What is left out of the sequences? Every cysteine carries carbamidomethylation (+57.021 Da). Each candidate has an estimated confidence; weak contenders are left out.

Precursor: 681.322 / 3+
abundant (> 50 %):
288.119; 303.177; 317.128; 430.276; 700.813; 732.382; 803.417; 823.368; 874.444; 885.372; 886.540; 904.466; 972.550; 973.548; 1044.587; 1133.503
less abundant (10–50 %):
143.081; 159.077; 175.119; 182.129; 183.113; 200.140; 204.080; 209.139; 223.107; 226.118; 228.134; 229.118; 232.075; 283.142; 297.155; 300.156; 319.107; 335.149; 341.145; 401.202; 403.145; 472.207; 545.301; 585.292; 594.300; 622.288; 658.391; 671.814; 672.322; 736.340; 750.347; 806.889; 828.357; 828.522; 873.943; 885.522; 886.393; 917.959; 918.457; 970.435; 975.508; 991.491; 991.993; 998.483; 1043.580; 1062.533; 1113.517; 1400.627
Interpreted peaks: y1 +R = 175.119, y2 +C = 335.149, y3 +H = 472.207, y4 +L = 585.292, y9 = 998.483, y10 +D = 1113.517, y13 +SAE = 1400.627, y13(2+) = 700.813, y14(2+) +V = 750.347, y15(2+) +I = 806.889, b2 +AA = 143.081, b3-18 = 226.118, b4-18 = 283.142
Peptide: AATGEIVSAEDLGGADLHCR (99%)
Intensity explained: 17% | Backbone bonds with an ion: 10 of 19 | Protein: methylcrotonoyl-CoA carboxylase (NEMVEDRAFT_v1g204823, A7S0B5) | Organism: Nematostella vectensis | Neutral mass: 2040.944 Da

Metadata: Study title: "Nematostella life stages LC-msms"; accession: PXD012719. Taxon: Nematostella vectensis. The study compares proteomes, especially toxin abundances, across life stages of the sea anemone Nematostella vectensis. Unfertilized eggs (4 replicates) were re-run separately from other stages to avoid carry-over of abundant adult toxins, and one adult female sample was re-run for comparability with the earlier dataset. Proteolysis: trypsin. Fragmentation was carried out by HCD, with Q Exactive as the instrument.